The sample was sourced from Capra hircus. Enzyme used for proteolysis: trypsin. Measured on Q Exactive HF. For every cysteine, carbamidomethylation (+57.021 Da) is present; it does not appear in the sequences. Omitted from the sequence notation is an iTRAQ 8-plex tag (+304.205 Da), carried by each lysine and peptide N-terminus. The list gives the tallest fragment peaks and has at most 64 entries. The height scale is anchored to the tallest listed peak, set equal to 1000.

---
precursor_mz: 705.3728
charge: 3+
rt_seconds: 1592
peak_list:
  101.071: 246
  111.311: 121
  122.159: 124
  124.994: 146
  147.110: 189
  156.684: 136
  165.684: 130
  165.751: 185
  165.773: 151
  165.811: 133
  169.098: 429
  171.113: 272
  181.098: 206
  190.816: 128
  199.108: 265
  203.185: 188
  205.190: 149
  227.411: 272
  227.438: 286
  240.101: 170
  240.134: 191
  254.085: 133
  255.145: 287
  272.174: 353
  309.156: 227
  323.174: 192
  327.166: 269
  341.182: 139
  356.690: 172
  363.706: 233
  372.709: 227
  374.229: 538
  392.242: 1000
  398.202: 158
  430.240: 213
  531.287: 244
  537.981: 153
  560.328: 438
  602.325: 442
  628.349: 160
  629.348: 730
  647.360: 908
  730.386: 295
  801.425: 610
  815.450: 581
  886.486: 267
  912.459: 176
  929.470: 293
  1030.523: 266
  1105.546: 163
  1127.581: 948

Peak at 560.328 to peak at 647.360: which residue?
The gap comes to 87.032. The residue that fits is serine (S), residue mass 87.032.

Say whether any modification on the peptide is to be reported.
The answer is no.

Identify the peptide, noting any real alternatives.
{"SPASPAATPTQAQATGTPR": "99%"}

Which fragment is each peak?
y2 +PR 272.174; y4 +GT 430.240; y5 +T 531.287; y6 +A 602.325; y7 +Q 730.386; y8 +A 801.425; y9 +Q 929.470; y10 +T 1030.523; y11 +P 1127.581; b1 +S 392.242; b3 +PA 560.328; b4 +S 647.360; b6 +PA 815.450; b7 +A 886.486; y2-NH3 255.145; y7-H2O++ 356.690; y9-NH3 912.459; b4-H2O 629.348; PA internal 169.098; TP-CO internal 171.113; TP-H2O internal 181.098; TP internal 199.108; PAA internal 240.134; PTQ-H2O internal 309.156; PTQ internal 327.166; PAAT internal 341.182; PTQA internal 398.202; Q immonium 101.071